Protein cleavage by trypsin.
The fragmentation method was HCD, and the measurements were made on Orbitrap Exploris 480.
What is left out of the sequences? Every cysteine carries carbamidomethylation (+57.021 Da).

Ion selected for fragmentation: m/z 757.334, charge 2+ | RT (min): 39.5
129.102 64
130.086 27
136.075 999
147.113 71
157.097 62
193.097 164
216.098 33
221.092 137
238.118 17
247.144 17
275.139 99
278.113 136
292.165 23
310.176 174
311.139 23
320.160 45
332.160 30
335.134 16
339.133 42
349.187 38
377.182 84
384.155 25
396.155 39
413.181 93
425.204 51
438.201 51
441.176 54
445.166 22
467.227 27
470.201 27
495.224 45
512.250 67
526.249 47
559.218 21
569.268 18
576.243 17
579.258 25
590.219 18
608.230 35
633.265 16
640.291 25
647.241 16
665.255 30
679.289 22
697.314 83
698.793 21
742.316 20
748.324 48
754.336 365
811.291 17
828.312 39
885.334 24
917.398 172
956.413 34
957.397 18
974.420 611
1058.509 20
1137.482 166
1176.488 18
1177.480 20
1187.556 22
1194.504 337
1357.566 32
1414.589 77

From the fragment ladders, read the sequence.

From precursor m/z 757.334 and charge 2+, the neutral mass comes to 1512.653 Da.

y ions: C-terminus first, starting mass water plus a proton (19.018):
y1 147.113: +128.095 = K
y2 310.176: +163.063 = Y
y3 425.204: +115.028 = D
y4 526.249: +101.045 = T
y5 640.291: +114.042 = N
y6 697.314: +57.023 = G
y7 754.336: +57.022 = G
y8 917.398: +163.062 = Y
y9 974.420: +57.022 = G
y10 1137.482: +163.062 = Y
y11 1194.504: +57.022 = G
y12 1357.566: +163.062 = Y
y13 1414.589: +57.023 = G
What remains between the final y ion and the whole peptide (MH+)? 99.07 = V

The b series goes from the N-terminus, and its starting value is a proton (1.007):
b? 157.097: +156.090 = a gap (could be R, or G + V, in either order)
b? 320.160: +163.063 = Y
b? 377.182: +57.022 = G

The spectrum matches VGYGYGYGGNTDYK, whose calculated mass is 1512.652 Da.

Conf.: very strong, 99%
Assignments:
* 147.11 = y1
* 310.18 = y2
* 425.20 = y3
* 526.25 = y4
* 640.29 = y5
* 697.31 = y6
* 754.34 = y7
* 917.40 = y8
* 974.42 = y9
* 1137.48 = y10
* 1194.50 = y11
* 1357.57 = y12
* 679.29 = y12^2+
* 1414.59 = y13
* 157.10 = b2
* 320.16 = b3
* 377.18 = b4
* 130.09 = y1-NH3
* 956.41 = y9-H2O
* 957.40 = y9-NH3
* 1176.49 = y11-H2O
* 1177.48 = y11-NH3
* 698.79 = y13-H2O^2+
* 579.26 = b6-H2O
* 742.32 = b7-H2O
* 129.10 = a2
* 292.17 = a3
* 349.19 = a4
* 748.32 = prec-H2O^2+
* 193.10 = int. GY-CO
* 216.10 = int. NT
* 221.09 = int. GY
* 278.11 = int. GYG
* 335.13 = int. GYGG
* 384.16 = int. YGY
* 441.18 = int. GYGY
* 136.08 = immonium Y